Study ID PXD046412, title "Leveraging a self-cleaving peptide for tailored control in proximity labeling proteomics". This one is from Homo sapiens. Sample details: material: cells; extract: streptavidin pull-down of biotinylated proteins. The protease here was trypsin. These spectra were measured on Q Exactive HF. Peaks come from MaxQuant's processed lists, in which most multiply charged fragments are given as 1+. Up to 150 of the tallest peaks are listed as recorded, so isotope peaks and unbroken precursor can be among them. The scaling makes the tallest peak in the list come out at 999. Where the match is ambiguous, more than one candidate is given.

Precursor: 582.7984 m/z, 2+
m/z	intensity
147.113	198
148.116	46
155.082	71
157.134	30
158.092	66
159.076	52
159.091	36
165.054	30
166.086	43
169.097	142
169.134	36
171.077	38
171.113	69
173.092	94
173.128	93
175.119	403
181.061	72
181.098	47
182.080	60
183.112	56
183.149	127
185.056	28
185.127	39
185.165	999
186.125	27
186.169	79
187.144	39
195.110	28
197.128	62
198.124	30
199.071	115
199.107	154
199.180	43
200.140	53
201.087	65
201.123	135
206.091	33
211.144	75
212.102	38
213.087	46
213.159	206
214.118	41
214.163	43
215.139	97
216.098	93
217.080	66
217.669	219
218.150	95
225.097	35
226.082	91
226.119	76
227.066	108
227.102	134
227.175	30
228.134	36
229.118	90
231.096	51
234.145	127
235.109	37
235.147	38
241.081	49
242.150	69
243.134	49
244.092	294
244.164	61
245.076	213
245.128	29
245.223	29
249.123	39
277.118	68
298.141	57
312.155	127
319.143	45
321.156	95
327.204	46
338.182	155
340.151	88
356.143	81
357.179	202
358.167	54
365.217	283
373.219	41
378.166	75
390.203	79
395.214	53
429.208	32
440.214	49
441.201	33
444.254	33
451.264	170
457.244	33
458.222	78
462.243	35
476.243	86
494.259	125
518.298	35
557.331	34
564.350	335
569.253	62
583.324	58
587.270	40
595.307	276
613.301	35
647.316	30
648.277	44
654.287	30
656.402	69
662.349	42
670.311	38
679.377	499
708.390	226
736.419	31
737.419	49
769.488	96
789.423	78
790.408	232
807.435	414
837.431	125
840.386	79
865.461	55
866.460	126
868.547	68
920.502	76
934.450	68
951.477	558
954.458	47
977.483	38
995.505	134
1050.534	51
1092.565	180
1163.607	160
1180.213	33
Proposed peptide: EDIQDIIYR (99%)
PTMs: none | Chemical formula: C51H81N13O18 | Theoretical neutral mass: 1163.5823 Da | Matched intensity: 24% | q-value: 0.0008 | From protein: PMS1 protein homolog 1 (PMS1, P54277) | Protein positions: 895-903 | Order not shown by the fragments: E1-D2
Identified fragments:
  679.377 y5
  807.435 y6
  175.119 y1
  564.350 y4
  790.408 y6-NH3
  245.076 b2
  357.179 internal-DIQ
  451.264 y3
  338.182 y2
  227.066 b2-H2O
  321.156 y2-NH3
  340.151 b3-H2O
  789.423 y6-H2O
  158.092 y1-NH3
  217.080 a2
  395.214 y6-H2O++
  662.349 y5-NH3